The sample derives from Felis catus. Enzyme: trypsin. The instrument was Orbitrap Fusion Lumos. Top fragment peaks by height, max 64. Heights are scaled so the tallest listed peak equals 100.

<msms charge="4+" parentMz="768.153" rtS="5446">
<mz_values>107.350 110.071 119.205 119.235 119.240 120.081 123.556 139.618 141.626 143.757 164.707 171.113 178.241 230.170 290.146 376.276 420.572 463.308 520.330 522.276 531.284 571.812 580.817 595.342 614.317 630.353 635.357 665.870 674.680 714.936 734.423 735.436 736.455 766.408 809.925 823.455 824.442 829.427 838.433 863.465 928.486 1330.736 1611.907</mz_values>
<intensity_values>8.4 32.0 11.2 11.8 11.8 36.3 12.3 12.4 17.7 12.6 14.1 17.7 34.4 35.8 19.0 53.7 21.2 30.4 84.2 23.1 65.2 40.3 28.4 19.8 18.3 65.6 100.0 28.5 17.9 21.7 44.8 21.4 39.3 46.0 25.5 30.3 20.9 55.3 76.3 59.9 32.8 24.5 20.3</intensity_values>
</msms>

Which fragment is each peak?
110.071,Imm-H
120.081,Imm-F
171.113,int. VA
230.170,whole tag
376.276,y1
420.572,b9^3
463.308,y2
520.330,y3
522.276,b7-H2O^2
531.284,b7^2
571.812,b8-H2O^2
580.817,b8^2
595.342,b3
630.353,b9^2
635.357,y4
665.870,b10^2
734.423,y5
766.408,b12^2
809.925,b13^2
823.455,b5
829.427,b14-H2O^2
838.433,b14^2
863.465,y6
928.486,b16-H2O^2
1330.736,b10

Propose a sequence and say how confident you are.
(tmt)-LHDEVHTVVASNSGPTFSVEVDGSK(tmt)
Confidence: high, 99%

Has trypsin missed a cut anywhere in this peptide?
Missed cleavages: none.

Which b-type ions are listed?
b3, b5, b7, b8, b9, b10, b12, b13 and b14.

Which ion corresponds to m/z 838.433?
What appears at m/z 838.433 is b14^2, namely the first 14 residues (LHDEVHTVVASNSG), charge 2+.